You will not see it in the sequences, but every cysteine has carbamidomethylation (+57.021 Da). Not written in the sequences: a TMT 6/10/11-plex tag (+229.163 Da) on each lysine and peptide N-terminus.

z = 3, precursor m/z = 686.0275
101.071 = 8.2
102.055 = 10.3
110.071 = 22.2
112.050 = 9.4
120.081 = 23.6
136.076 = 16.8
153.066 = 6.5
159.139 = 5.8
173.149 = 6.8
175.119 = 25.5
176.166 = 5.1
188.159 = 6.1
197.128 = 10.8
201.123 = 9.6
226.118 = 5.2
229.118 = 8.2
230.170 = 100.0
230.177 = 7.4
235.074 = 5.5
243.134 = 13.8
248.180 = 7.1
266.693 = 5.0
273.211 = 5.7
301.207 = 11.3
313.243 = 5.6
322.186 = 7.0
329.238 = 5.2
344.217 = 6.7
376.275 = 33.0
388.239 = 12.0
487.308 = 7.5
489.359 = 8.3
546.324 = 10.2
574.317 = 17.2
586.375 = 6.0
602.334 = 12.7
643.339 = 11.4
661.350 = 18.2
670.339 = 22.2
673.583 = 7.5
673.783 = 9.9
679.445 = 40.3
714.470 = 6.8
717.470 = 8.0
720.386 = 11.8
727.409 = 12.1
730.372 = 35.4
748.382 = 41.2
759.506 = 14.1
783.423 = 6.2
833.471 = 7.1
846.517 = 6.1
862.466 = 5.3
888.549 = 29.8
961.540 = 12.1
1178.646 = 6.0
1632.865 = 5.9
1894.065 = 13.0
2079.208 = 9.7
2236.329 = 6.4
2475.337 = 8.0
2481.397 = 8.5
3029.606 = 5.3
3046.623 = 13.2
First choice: ASWSSLSM(+15.99)DEKVEL (confident, 99%)
Monoisotopic mass: 2055.0600 Da
Mass error: +0.3 ppm
Explained intensity: 41%
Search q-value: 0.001
Protein: Cytochrome c oxidase subunit 4 isoform 1, mitochondrial (COX4I1, P13073)
Position in protein: 68-81
Organism: Homo sapiens
Observed mass: 2055.061 Da
Stretches of unproven order: L6-M8, K11-L14
Fragment matches:
y_4	717.470
y_5	846.517
y_6	961.540
b_1	301.207
b_2	388.239
b_3	574.317
b_4	661.350
b_5	748.382
y_2-H2O	243.134
b_4-H2O	643.339
b_5-H2O	730.372
b_11-CH4SO	1632.865
a_1	273.211
a_3	546.324
a_5	720.386
int. EKV	586.375
int. DEK	602.334
E immonium	102.055
whole tag	230.170

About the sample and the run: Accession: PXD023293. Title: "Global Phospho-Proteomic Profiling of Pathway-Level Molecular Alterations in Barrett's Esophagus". Derived from Homo sapiens. The peptides result from digestion with trypsin. The peptides were measured on Q Exactive HF-X. Processing: isotope clusters collapsed and converted to charge 1; other peaks left as measured.